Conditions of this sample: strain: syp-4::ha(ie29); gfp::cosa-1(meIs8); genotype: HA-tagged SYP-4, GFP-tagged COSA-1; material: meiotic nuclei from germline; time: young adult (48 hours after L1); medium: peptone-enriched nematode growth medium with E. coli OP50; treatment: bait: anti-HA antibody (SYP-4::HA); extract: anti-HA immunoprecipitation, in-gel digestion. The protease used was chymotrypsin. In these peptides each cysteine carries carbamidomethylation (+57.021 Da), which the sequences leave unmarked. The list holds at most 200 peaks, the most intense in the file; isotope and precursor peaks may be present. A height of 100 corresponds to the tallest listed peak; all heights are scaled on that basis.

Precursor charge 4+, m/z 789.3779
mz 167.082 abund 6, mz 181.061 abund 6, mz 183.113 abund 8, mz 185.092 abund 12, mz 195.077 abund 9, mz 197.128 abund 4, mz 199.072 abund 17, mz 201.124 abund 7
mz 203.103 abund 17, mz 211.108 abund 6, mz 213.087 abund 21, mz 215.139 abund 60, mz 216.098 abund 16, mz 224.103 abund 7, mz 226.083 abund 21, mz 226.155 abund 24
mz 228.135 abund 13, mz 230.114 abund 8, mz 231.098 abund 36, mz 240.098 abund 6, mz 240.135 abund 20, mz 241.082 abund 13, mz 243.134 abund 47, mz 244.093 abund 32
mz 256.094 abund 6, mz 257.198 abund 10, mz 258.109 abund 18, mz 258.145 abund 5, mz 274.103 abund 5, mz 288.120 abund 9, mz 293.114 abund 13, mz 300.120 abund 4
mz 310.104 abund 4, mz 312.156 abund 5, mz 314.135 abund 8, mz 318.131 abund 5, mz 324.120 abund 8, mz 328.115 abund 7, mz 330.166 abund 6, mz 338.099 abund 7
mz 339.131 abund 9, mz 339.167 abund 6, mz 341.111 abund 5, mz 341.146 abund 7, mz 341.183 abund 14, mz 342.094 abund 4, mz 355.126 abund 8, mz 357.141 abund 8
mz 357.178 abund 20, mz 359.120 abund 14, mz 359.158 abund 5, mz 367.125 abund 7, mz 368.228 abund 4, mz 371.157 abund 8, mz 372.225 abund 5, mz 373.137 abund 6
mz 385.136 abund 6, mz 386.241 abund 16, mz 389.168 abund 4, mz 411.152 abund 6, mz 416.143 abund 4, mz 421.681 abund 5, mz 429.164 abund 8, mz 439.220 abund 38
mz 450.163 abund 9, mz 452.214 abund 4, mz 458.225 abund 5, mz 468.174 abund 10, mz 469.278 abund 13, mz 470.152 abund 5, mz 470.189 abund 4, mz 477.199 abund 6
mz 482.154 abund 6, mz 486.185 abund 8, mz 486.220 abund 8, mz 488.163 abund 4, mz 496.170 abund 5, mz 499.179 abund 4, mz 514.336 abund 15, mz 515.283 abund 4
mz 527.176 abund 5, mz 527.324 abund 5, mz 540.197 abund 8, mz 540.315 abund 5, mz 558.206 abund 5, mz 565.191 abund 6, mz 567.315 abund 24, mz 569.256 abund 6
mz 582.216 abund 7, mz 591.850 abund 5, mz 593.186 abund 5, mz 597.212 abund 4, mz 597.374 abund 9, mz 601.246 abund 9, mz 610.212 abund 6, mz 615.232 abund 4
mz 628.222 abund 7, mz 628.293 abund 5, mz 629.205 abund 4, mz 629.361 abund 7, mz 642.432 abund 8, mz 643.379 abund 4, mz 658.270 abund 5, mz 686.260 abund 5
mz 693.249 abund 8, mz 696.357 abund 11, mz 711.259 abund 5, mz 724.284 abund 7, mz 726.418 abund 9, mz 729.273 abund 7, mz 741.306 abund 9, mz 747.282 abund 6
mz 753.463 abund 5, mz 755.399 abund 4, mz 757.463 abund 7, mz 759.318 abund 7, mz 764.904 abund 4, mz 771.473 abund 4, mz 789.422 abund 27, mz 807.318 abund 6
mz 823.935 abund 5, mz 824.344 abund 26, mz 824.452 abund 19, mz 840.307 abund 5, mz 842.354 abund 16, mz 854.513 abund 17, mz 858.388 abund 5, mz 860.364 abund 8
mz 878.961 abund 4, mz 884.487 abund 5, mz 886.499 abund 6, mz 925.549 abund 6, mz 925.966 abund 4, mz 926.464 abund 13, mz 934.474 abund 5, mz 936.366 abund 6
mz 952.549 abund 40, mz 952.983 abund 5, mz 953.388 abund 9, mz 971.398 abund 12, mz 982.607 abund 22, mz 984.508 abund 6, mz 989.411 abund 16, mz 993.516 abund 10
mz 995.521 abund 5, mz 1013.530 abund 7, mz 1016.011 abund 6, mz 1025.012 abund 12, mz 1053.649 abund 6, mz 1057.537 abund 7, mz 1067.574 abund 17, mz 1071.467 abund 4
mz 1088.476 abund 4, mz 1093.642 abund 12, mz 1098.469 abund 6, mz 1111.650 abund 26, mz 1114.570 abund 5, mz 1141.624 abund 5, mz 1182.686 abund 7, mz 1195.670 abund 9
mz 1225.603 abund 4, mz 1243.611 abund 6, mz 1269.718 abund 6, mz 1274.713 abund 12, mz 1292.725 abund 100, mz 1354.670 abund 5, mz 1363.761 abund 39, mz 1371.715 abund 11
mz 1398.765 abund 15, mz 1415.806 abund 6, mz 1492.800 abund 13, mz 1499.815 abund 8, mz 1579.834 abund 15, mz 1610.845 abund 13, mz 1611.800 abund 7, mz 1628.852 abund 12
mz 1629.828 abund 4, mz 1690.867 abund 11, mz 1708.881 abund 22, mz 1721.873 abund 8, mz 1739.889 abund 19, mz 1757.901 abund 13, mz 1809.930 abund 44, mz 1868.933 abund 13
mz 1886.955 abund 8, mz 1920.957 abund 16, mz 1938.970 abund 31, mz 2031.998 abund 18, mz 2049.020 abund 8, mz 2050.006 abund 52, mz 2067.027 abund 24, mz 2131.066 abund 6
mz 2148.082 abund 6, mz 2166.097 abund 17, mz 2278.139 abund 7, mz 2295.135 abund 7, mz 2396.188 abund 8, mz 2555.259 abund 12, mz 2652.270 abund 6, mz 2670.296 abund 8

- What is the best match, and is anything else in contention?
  {"IENEDGTTEVQETESEAPKDKKEKKEY": "confident, 99%"}

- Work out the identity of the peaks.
  439.220 → y3
567.315 → y4
696.357 → y5
824.452 → y6
952.549 → y7
1067.574 → y8
1195.670 → y9
1292.725 → y10
1363.761 → y11
1492.800 → y12
1579.834 → y13
1708.881 → y14
1809.930 → y15
1938.970 → y16
2067.027 → y17
2166.097 → y18
2295.135 → y19
2396.188 → y20
243.134 → b2
357.178 → b3
486.220 → b4
601.246 → b5
658.270 → b6
759.318 → b7
860.364 → b8
989.411 → b9
1088.476 → b10
293.114 → y2-H2O
211.108 → y3-H2O++
1274.713 → y10-H2O
1690.867 → y14-H2O
1920.957 → y16-H2O
2049.020 → y17-H2O
2050.006 → y17-NH3
1025.012 → y17-H2O++
2148.082 → y18-H2O
2652.270 → y23-NH3
339.167 → b3-H2O
741.306 → b7-H2O
842.354 → b8-H2O
971.398 → b9-H2O
215.139 → a2
458.225 → a4
185.092 → internal TT-H2O
203.103 → internal TT
213.087 → internal TE-H2O
216.098 → internal EN-CO
226.083 → internal EN-H2O
226.155 → internal PK
228.135 → internal VQ
230.114 → internal QE-CO
231.098 → internal TE
240.098 → internal QE-H2O
240.135 → internal KE-H2O
244.093 → internal EN
256.094 → internal DGT-H2O
257.198 → internal KK
258.109 → internal QE
258.145 → internal KE
274.103 → internal DGT
288.120 → internal SEA
300.120 → internal TES-H2O
312.156 → internal TEV-H2O
318.131 → internal TES
330.166 → internal TEV
341.111 → internal NED-H2O
341.146 → internal QET-H2O
341.183 → internal PKD
355.126 → internal ENE-H2O
359.120 → internal NED
359.158 → internal QET
368.228 → internal KKE-H2O
372.225 → internal KDK
373.137 → internal ENE
386.241 → internal KKE
389.168 → internal GTTE
416.143 → internal NEDG
469.278 → internal PKDK
488.163 → internal ENED
514.336 → internal KKEK
515.283 → internal EKKE
597.374 → internal PKDKK
726.418 → internal PKDKKE